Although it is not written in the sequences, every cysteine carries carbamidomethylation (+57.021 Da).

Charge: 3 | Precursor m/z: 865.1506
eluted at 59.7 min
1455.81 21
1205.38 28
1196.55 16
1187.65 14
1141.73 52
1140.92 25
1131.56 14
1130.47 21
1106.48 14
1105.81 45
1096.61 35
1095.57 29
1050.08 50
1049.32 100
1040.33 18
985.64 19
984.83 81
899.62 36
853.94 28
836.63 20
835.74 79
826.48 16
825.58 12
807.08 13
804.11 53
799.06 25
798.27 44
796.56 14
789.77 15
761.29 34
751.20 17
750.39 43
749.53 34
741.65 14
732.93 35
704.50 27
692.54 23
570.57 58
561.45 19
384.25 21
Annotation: y6 = 741.65, y10 2+ = 570.57, y12 2+ = 692.54, y13 2+ = 749.53, y14 2+ = 807.08, y15 2+ = 835.74, y16 2+ = 899.62, y18 2+ = 984.83, y19 2+ = 1049.32, y20 2+ = 1105.81, y21 2+ = 1140.92, y21 3+ = 761.29, y22 2+ = 1205.38, y22 3+ = 804.11, b4 = 384.25, b8 = 796.56, b11 = 1096.61, y15-H2O 2+ = 826.48, y19-H2O 2+ = 1040.33
Interpretation: ALQAIEGLKGDNEDQNVGIALLRR (99%)
Modifications: none
Calculated mass: 2592.3984 Da
Share of listed intensity explained: 58%
Bond coverage: 12 of 23

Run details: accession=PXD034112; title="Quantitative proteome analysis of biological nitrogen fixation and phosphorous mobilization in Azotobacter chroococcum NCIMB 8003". Conditions of this sample: organism: Azotobacter chroococcum; strain: NCIMB 8003; material: cells. Peptides were generated by digestion with trypsin. Setup: Orbitrap Fusion, CID. MS2 resolution: low (0.5 m/z tolerance).